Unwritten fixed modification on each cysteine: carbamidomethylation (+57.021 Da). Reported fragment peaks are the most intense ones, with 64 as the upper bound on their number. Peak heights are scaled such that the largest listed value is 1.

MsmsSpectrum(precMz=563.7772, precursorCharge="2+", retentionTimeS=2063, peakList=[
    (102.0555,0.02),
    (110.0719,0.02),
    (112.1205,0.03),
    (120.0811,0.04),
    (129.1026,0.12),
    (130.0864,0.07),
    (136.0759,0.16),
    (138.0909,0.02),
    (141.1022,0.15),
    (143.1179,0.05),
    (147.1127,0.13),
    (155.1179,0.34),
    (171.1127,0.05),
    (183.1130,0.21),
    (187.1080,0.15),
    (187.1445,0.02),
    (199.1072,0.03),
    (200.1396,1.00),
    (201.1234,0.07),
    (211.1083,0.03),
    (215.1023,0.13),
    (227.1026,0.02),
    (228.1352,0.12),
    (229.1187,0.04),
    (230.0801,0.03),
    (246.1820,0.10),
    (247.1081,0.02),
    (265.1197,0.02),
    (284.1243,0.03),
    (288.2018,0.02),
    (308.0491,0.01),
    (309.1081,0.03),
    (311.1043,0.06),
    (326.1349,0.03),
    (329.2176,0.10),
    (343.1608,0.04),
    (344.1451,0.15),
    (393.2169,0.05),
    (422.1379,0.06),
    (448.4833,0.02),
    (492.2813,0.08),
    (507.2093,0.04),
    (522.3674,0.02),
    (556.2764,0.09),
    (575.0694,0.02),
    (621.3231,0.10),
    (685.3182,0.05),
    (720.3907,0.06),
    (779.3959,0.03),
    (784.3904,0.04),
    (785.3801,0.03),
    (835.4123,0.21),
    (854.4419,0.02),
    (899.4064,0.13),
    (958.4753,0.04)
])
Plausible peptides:
1. NIDVEYM[+15.9949]VK	near certain, 99%
Chemical formula: C49H79N11O17S | Calculated mass: 1125.5376 Da | Share of listed intensity explained: 67% | Cleavages seen: 7 of 8 | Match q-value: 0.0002 | Protein: Peptidase S9 prolyl oligopeptidase active sitedomain-containing protein (TPE_2272, S6A4T1) | Location: 596-604 | Order taken from the database: N1-I2
Ion assignments: y1 = 147.1127, y2 = 246.1820, y3 = 393.2169, y4 = 556.2764, y5 = 685.3182, y6 = 784.3904, y7 = 899.4064, b2 = 228.1352, b3 = 343.1608, y1-H2O = 129.1026, y1-NH3 = 130.0864, y3-CH4SO = 329.2176, y4-CH4SO = 492.2813, y5-CH4SO = 621.3231, y6-CH4SO = 720.3907, b2-NH3 = 211.1083, b3-NH3 = 326.1349, a2 = 200.1396, internal-DV-CO = 187.1080, internal-ID-CO = 201.1234, internal-DV = 215.1023, internal-ID = 229.1187, internal-YM[+15.9949] = 311.1043, internal-DVE = 344.1451, internal-DVEY = 507.2093, E immonium = 102.0555, Y immonium = 136.0759

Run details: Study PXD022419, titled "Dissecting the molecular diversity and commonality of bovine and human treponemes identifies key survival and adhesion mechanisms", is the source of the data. Sample details: organism: Treponema pedis; material: cell pellet. Digestion protease: trypsin. Acquisition was done on Q Exactive.